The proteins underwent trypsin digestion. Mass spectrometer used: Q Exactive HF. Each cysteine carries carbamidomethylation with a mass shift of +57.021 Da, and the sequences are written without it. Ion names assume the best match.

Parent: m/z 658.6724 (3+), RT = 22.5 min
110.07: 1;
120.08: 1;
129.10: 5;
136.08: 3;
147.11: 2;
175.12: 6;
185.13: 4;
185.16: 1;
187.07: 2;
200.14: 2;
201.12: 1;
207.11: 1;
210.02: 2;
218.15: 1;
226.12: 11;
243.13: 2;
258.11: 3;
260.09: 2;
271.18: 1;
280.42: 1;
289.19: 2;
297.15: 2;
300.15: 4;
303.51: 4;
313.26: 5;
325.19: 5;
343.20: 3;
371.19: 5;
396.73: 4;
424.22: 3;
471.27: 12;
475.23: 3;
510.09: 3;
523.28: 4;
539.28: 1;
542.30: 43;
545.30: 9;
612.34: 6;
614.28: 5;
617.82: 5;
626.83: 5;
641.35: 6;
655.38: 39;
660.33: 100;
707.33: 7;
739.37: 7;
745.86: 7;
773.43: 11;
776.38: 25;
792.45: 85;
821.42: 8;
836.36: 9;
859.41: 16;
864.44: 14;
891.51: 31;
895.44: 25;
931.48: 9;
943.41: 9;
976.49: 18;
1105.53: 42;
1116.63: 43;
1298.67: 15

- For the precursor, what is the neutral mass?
  Neutral mass = 3 × (m/z − 1.00728) = 1972.995 Da.

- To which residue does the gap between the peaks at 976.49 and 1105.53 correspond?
  The separation is 129.04, consistent with glutamate (E) at residue mass 129.04.

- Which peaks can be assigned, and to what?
  1105.53 -> y_10, 895.44 -> y_17++, 776.38 -> y_7, 976.49 -> y_9, 745.86 -> y_14++, 641.35 -> b_13-H2O++, 129.10 -> y_1-H2O, 371.19 -> b_4, 185.13 -> b_2, 343.20 -> a_4, 289.19 -> y_3, 147.11 -> y_1, 200.14 -> y_2-H2O, 218.15 -> y_2, 201.12 -> y_2-NH3, 271.18 -> y_3-H2O

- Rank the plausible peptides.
  LAGELADAKESLTEEQAAK (confidence 99%)